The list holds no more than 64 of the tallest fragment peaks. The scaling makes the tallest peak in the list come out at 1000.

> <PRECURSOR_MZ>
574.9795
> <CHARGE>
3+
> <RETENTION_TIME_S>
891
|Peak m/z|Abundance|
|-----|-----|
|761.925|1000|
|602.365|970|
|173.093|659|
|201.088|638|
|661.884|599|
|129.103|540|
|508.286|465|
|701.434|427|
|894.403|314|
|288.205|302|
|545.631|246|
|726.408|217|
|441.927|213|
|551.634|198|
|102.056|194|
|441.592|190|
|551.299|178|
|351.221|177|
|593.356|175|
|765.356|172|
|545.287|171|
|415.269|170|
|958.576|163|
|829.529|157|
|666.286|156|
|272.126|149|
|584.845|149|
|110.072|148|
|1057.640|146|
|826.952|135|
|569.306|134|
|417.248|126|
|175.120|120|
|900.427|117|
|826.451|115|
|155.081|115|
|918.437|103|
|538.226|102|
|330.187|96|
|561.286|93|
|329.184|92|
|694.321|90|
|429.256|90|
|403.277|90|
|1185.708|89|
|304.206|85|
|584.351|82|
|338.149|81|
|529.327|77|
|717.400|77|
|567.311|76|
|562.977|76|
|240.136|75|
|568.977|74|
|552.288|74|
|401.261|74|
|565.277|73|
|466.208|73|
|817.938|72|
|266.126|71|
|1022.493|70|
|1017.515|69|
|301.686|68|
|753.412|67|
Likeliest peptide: AEAEHQVEKVGKELR, 99%
Modified residues: none | Theoretical neutral mass: 1721.9060 Da | From protein: Ketol-acid reductoisomerase (NADP(+)) (ilvC, A0A8S0XBV1) | Organism: Acididesulfobacillus acetoxydans | Order taken from the database: G11-K12
Fragment assignments: 175.120 y1, 288.205 y2, 417.248 y3, 602.365 y5, 301.686 y5^2+, 701.434 y6, 351.221 y6^2+, 829.529 y7, 415.269 y7^2+, 958.576 y8, 1057.640 y9, 529.327 y9^2+, 1185.708 y10, 593.356 y10^2+, 661.884 y11^2+, 726.408 y12^2+, 761.925 y13^2+, 508.286 y13^3+, 826.451 y14^2+, 551.299 y14^3+, 201.088 b2, 272.126 b3, 538.226 b5, 666.286 b6, 765.356 b7, 894.403 b8, 1022.493 b9, 561.286 b10^2+, 584.351 y5-18, 584.845 y10-17^2+, 717.400 y12-18^2+, 753.412 y13-17^2+, 817.938 y14-17^2+, 173.093 a2, 568.977 precursor-18^3+, 569.306 precursor-17^3+, 266.126 internal-HQ, 338.149 internal-AEH, 466.208 internal-AEHQ, 102.056 imm E, 110.072 imm H, 551.634 y14^3+ M+1, 826.952 y14^2+ M+1

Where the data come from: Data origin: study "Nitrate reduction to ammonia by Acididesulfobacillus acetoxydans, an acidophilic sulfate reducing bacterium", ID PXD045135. This sample is of Acididesulfobacillus acetoxydans origin. Recorded for this sample: strain: DSM 29876; material: cells; medium: anoxic basal medium with glycerol and yeast extract; time: mid-exponential phase; treatment: sulfate as electron acceptor (20 mM sulfate). Digested with trypsin. The measurements used Orbitrap Exploris 480 as the mass spectrometer and HCD for fragmentation.